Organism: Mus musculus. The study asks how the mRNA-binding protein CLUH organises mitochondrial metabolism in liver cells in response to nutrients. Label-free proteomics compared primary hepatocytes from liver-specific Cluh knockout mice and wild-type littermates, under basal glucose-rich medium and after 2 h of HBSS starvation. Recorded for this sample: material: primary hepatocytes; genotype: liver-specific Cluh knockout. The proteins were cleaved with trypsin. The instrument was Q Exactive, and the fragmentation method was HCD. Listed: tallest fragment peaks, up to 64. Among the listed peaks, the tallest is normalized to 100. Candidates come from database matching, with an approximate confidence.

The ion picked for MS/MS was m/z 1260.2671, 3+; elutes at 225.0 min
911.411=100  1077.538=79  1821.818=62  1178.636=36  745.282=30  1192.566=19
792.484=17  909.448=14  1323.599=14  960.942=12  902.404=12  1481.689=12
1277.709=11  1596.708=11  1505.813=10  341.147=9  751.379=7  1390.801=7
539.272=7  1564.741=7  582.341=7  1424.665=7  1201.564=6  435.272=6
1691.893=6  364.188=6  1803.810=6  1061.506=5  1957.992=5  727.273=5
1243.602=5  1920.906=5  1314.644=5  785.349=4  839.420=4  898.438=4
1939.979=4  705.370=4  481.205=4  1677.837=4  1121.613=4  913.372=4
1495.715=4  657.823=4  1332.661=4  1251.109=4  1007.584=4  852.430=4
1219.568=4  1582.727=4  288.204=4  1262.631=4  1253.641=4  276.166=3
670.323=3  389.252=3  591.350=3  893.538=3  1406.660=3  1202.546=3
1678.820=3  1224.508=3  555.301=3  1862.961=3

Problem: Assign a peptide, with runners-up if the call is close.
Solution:
#1 SLYPLMNVDDLYGTLYVPQDGTMDPAGTC[Carbamidomethyl]TTLTR: 99%

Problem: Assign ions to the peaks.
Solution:
276.166	y2+
341.147	internal PQD
364.188	b3+
389.252	y3+
539.272	y10++
555.301	internal PLMNV
591.350	y5+
670.323	internal PLMNVD
705.370	b6+
751.379	y6+
852.430	y7+
902.404	y17-H2O++
909.448	y8+
911.411	y17++
960.942	y18++
1077.538	y10+
1192.566	y11+
1243.602	b11-H2O+
1323.599	y12+
1406.660	b12-H2O+
1424.665	b12+
1481.689	b13+
1564.741	b14-H2O+
1582.727	b14+
1596.708	y15+
1677.837	b15-H2O+
1678.820	b15-NH3+
1803.810	y17-H2O+
1821.818	y17+
1920.906	y18+
1939.979	b17-H2O+
1957.992	b17+

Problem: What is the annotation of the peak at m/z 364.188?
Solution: Peak at m/z 364.188, assigned b3+: the first 3 residues (SLY), charge 1+.

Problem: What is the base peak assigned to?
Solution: The peak at m/z 911.411 is y17++: the last 17 residues (PQDGTMDPAGTCTTLTR), charge 2+.

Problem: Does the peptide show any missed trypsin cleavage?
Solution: Count: 0.

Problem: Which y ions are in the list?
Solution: y2, y3, y5, y6, y7, y8, y10, y11, y12, y15, y17 and y18.